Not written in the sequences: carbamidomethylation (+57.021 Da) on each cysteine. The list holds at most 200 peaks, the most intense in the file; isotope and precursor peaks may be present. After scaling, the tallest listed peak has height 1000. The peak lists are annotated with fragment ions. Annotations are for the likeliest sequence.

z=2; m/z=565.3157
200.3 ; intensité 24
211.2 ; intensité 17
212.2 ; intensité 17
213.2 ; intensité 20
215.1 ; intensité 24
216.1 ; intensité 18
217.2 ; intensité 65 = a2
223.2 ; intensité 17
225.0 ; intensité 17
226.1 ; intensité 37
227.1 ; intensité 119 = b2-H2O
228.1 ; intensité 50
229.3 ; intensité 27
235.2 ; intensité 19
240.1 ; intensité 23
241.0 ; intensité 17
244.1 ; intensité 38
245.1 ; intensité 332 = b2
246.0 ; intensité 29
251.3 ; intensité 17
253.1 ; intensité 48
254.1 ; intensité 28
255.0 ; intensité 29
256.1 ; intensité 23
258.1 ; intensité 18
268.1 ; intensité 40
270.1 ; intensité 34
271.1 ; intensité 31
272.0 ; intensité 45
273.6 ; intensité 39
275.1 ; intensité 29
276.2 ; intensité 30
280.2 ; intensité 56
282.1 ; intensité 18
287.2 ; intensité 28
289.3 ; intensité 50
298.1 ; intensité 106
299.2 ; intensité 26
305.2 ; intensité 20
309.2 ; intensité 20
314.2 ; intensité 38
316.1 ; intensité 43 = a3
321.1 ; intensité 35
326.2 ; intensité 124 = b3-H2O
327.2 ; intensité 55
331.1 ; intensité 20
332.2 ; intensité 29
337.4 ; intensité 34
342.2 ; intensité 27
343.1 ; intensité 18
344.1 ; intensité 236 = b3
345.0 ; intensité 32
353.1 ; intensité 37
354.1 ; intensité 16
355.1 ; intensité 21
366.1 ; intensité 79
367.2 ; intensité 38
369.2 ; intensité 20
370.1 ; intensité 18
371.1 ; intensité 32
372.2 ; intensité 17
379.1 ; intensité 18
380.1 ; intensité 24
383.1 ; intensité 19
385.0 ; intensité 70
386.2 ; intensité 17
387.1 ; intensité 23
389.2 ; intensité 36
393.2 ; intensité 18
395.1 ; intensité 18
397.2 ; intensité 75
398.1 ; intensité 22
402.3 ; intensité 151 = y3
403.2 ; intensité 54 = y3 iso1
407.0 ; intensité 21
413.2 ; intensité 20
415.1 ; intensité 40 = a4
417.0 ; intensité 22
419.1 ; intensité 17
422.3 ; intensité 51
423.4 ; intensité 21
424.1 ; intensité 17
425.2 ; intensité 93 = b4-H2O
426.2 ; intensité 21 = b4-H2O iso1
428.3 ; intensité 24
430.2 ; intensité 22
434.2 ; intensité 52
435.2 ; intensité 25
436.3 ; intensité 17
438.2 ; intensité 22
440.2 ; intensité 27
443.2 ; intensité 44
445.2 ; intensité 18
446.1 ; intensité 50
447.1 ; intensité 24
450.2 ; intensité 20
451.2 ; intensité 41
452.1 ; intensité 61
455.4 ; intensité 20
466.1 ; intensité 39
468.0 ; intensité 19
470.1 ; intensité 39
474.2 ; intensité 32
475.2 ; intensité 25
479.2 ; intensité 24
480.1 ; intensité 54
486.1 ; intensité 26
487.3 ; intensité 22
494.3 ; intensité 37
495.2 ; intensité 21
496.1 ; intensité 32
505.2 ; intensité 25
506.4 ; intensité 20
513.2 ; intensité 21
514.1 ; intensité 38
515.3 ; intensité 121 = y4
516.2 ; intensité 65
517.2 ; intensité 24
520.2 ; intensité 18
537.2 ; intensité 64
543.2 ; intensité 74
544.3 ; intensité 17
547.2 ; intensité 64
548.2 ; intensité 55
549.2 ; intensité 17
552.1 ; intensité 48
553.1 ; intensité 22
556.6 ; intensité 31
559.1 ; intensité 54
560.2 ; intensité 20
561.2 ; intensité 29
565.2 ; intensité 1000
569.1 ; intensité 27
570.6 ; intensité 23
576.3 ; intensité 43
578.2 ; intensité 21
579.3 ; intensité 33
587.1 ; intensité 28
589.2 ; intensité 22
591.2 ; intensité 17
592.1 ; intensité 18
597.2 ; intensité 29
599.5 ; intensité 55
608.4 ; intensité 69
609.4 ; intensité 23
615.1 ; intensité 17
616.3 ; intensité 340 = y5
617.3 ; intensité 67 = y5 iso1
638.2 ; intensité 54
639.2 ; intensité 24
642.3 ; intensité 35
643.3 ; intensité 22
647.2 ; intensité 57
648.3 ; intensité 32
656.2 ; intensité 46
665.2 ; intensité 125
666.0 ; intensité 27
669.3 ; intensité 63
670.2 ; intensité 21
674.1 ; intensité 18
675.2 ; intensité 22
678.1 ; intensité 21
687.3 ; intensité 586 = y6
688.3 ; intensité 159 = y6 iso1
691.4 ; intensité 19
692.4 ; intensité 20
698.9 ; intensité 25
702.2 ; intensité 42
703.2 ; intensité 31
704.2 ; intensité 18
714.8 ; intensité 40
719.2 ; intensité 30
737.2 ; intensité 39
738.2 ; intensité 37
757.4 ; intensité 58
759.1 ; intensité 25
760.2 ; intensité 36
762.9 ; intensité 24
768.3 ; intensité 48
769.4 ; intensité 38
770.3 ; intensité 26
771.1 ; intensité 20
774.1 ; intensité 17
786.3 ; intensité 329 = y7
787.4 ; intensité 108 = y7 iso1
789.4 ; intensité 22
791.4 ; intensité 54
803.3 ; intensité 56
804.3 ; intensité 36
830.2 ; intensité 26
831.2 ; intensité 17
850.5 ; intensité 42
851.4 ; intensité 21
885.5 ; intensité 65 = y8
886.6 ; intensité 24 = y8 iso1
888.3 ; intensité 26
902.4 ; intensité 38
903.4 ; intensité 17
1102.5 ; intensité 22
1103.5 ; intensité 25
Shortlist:
* EDVVATILNR, probability 0.99
PTMs: none | Monoisotopic mass: 1128.6139 Da | Precursor error: +2.6 ppm | Bond coverage: 6 of 9 | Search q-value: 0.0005 | Protein match: Fructose-1,6-bisphosphatase class 2 (glpX, Q03224) | Species: Bacillus subtilis | Precursor neutral mass: 1128.617 Da | Cleavage: one end was not made by the enzyme | Order taken from the database: E1-D2, L8-R10

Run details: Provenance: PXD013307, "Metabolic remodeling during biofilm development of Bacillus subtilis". Organism(s): Bacillus subtilis subsp. subtilis NCIB 3610 = ATCC 6051 = DSM 10. Sample details: strain: NCIB 3610; material: pellicle biofilm cells; time: 32 h. Digestion protease: trypsin. The experiment used HCD for fragmentation. MS2 resolution: low (0.5 m/z tolerance).